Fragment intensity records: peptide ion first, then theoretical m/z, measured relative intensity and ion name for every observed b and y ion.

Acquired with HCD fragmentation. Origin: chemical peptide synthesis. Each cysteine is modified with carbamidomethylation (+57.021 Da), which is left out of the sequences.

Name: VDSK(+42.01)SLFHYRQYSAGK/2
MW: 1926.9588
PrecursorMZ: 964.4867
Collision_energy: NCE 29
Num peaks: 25
147.113 6 y1
204.134 21 y2
215.103 5 b2
275.171 26 y3
362.203 35 y4
525.267 6 y5
653.325 8 y6
672.356 5 b6
685.354 6 y11++
702.357 7 b11++
728.870 19 y12++
783.889 6 b12++
809.426 31 y7
813.923 16 y13++
827.405 22 b13++
857.439 100 y14++
862.923 19 b14++
891.434 32 b15++
914.952 8 y15++
956.484 92 b8
972.490 51 y8
1109.549 68 y9
1256.617 47 y10
1369.701 19 y11
1456.733 22 y12

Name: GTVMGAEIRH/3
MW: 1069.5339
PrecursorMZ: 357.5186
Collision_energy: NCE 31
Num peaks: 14
156.077 43 y1
159.076 16 b2
213.135 5 y3++
277.656 4 y4++
312.178 13 y2
313.174 13 y5++
341.685 24 y6++
407.205 19 y7++
425.262 32 y3
456.740 1 y8++
554.305 26 y4
625.342 16 y5
682.363 100 y6
813.404 17 y7

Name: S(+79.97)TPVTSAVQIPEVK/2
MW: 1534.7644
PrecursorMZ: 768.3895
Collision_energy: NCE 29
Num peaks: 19
147.113 6 y1
246.181 12 y2
269.053 1 b2
375.224 2 y3
465.174 3 b4
472.277 100 y4
536.306 2 y10++
566.222 1 b5
585.361 18 y5
634.366 81 y12++
684.890 2 y13++
713.419 24 y6
812.488 29 y7
883.525 22 y8
970.557 41 y9
1064.502 2 b10
1071.604 68 y10
1170.673 34 y11
1267.726 7 y12

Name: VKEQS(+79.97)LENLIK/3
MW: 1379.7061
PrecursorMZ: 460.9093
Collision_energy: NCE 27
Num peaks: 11
147.113 64 y1
187.144 4 y3++
228.171 11 b2
244.166 4 y4++
260.197 30 y2
373.281 17 y3
485.272 6 b4
487.324 62 y4
616.366 100 y5
641.326 67 y10++
729.451 7 y6

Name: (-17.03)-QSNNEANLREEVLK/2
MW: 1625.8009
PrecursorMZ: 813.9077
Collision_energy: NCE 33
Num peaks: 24
147.113 100 y1
199.071 4 b2
260.197 77 y2
313.114 13 b3
359.265 17 y3
427.157 29 b4
488.308 6 y4
536.311 15 y9++
556.200 56 b5
600.833 7 y10++
617.350 6 y5
627.237 10 b6
657.854 5 y11++
773.452 12 y6
854.364 6 b8
886.536 10 y7
1000.579 22 y8
1010.465 13 b9
1071.616 44 y9
1139.508 14 b10
1200.658 15 y10
1268.550 96 b11
1367.619 68 b12
1480.703 34 b13

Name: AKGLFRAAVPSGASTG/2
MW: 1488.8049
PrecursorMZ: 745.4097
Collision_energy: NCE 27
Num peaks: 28
177.087 10 y2
200.139 6 b2
264.119 7 y3
370.245 2 b4
392.178 3 y5
457.782 4 b9++
479.210 2 y6
506.309 4 b10++
549.825 3 b11++
576.262 79 y7
578.335 10 b12++
613.854 38 b13++
657.370 27 b14++
673.414 3 b6
675.331 7 y8
707.894 12 b15++
709.891 2 y15++
744.452 2 b7
815.489 12 b8
914.557 100 b9
973.506 3 y11
1011.610 1 b10
1098.642 5 b11
1120.575 4 y12
1155.663 5 b12
1226.700 15 b13
1290.680 10 y14
1313.732 5 b14

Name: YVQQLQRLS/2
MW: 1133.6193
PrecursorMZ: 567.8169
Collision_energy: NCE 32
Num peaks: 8
263.139 24 b2
375.235 17 y3
391.198 9 b3
503.294 29 y4
616.378 41 y5
744.436 55 y6
872.495 100 y7
971.563 11 y8

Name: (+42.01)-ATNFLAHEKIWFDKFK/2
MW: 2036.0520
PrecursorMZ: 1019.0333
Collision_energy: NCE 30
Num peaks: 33
147.113 7 y1
215.103 10 b2
294.181 34 y2
329.146 64 b3
422.276 46 y3
476.214 100 b4
537.303 22 y4
589.298 34 b5
660.335 14 b6
684.372 24 y5
689.369 8 y10++
724.888 18 y11++
781.430 14 y12++
797.394 19 b7
808.399 26 b13++
854.964 16 y13++
870.451 45 y6
872.446 40 b14++
911.986 8 y14++
926.437 31 b8
945.981 71 b15++
962.509 11 y15++
983.535 18 y7
1054.532 25 b9
1111.630 21 y8
1167.616 23 b10
1240.672 20 y9
1353.695 14 b11
1377.731 29 y10
1448.769 24 y11
1500.763 12 b12
1561.853 10 y12
1615.790 29 b13

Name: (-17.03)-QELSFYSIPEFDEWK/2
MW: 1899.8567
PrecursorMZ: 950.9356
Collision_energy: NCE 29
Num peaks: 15
333.192 3 y2
354.166 9 b3
441.198 10 b4
462.235 3 y3
577.262 3 y4
588.266 9 b5
724.330 5 y5
751.330 3 b6
838.362 2 b7
853.373 1 y6
950.425 100 y7
1063.510 4 y8
1150.542 11 y9
1313.605 7 y10
1460.673 1 y11

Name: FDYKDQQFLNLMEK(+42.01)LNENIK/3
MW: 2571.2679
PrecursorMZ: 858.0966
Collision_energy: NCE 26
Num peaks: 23
147.113 31 y1
260.197 6 y2
263.103 10 b2
374.240 14 y3
450.761 11 y7++
503.282 9 y4
536.740 10 b8++
580.803 26 y9++
617.325 73 y5
637.345 11 y10++
650.304 44 b10++
706.846 67 b11++
730.409 56 y6
900.515 55 y7
925.405 35 b7
1029.557 100 y8
1072.473 14 b8
1160.598 69 y9
1185.557 11 b9
1273.682 12 y10
1299.600 14 b10
1387.725 21 y11
1412.684 10 b11

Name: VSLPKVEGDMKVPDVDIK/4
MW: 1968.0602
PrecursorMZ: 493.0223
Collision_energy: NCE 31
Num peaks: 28
147.113 36 y1
187.108 37 b2
260.197 95 y2
343.690 23 y6++
375.224 8 y3
393.224 5 y7++
457.271 5 y8++
474.292 20 y4
522.792 22 y9++
524.948 4 y14+++
557.299 63 y15+++
580.305 1 y10++
589.319 11 y5
592.821 12 b11++
594.994 13 y16+++
608.816 6 y11++
624.005 26 y17+++
673.337 5 y12++
686.372 100 y6
722.871 15 y13++
748.395 4 b14++
785.440 22 y7
786.919 10 y14++
835.445 26 y15++
913.535 3 y8
925.499 1 b9
1184.634 3 b11
1216.624 1 y11